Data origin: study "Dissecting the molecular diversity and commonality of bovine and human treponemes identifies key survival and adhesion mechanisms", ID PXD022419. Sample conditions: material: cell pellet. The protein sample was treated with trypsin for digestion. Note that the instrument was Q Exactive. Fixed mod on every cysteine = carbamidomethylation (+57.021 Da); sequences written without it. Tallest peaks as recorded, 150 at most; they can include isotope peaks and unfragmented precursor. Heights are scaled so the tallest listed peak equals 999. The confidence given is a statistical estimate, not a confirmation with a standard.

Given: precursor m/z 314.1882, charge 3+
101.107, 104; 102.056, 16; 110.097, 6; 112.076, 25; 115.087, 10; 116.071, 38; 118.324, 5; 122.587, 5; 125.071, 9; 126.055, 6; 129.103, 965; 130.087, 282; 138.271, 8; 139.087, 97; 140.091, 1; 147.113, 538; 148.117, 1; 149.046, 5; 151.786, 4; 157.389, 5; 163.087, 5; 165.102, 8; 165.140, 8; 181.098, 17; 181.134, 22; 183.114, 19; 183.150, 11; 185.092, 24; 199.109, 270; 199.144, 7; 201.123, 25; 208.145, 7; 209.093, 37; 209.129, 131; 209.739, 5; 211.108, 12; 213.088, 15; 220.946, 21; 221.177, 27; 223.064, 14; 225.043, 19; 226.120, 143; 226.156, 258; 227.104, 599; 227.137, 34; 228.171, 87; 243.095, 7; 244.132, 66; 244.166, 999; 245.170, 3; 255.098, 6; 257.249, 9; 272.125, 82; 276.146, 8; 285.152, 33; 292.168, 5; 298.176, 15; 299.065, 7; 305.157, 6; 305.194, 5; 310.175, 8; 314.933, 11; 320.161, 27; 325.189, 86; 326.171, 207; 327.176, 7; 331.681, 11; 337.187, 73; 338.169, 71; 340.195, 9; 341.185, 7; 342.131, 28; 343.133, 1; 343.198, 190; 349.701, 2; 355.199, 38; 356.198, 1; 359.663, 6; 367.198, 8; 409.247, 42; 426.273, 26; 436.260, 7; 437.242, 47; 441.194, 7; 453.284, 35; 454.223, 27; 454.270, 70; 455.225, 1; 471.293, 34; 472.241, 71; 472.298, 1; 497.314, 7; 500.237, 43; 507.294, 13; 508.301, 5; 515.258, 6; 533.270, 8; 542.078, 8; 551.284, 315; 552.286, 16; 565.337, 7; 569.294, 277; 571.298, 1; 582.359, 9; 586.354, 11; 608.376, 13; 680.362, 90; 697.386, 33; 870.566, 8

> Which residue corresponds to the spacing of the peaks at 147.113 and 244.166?
It works out to 97.053, which fits proline (P) (residue mass 97.053).

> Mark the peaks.
y1 +K 147.113, y2 +P 244.166, y2++ 122.587, y5 +VKD 586.354, b2 +KP 226.156, b3 +E 355.199, b4 +V 454.270, b5 +K 582.359, b6 +D 697.386, y1-H2O 129.103, y1-NH3 130.087, y2-NH3 227.137, y3-H2O 341.185, b2-H2O 208.145, b2-NH3 209.129, b3-H2O 337.187, b3-NH3 338.169, b4-H2O 436.260, b4-NH3 437.242, b5-NH3 565.337, b6-NH3 680.362, b6-H2O++ 340.195, a1 101.107, a4 426.273, internal DP-CO 185.092, internal PE-CO 199.109, internal PE-H2O 209.093, internal DP 213.088, internal PE 227.104, internal VK 228.171, internal KD 244.132, internal PEV 326.171, internal VKD 343.198, internal EVKD 472.241, internal PEVKD 569.294, imm. E 102.056, y1 isotope 148.117, y2 isotope 245.170, internal PEV isotope 327.176

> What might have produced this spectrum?
KPEVKDPK
Reliability: very strong, 99%

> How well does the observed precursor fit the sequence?
The m/z calculates to 314.1869, so the error is +4.1 ppm.

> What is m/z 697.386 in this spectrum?
The identity of the m/z 697.386 peak is b6: the first 6 residues (KPEVKD), charge 1+.

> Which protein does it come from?
VpsB (A0A191VM37, Treponema phagedenis), residues 41 to 48 (not unique: other genes encoding it, 9).